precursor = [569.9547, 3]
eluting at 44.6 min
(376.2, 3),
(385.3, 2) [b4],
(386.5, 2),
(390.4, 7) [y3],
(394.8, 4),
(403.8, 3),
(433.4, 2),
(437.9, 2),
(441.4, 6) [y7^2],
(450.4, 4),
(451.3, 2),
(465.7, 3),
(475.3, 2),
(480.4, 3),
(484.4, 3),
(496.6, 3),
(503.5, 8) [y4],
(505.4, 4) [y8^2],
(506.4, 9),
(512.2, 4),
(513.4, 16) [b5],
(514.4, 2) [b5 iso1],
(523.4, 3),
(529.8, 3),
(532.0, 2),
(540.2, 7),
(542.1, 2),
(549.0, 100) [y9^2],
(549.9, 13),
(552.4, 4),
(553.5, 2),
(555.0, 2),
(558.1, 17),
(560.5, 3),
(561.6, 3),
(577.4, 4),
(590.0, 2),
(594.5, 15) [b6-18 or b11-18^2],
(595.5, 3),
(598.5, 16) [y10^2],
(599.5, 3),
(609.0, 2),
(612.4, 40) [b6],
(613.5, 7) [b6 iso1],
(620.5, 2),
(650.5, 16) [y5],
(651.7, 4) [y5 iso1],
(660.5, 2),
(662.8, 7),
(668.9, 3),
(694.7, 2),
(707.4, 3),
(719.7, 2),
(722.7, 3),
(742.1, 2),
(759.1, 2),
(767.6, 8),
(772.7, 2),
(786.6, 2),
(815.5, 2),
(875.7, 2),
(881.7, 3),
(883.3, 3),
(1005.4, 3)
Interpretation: SSPIQVSQC(+57.02)AFLNTR
How sure: 0.99
Alternative assignments: n/a
Modified residues: carbamidomethylation on C9
Elemental formula: C72H118N22O24S
Monoisotopic mass: 1706.8410 Da
Precursor mass error: +0.7 ppm
Precursor neutral mass: 1706.842 Da
Stretches of unproven order: S1-I4, C9-A10, N13-R15

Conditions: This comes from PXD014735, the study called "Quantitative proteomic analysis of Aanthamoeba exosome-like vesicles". Sample origin: Acanthamoeba castellanii. Conditions of this sample: strain: ATCC 30010; material: extracellular vesicles from culture supernatant; medium: PYG medium (proteose peptone yeast extract glucose); extract: exosome-like vesicle protein, trypsin digest, desalted. Protease for the digest: trypsin. Acquisition: CID on LTQ Orbitrap. Fragment m/z values are accurate only to about 0.5.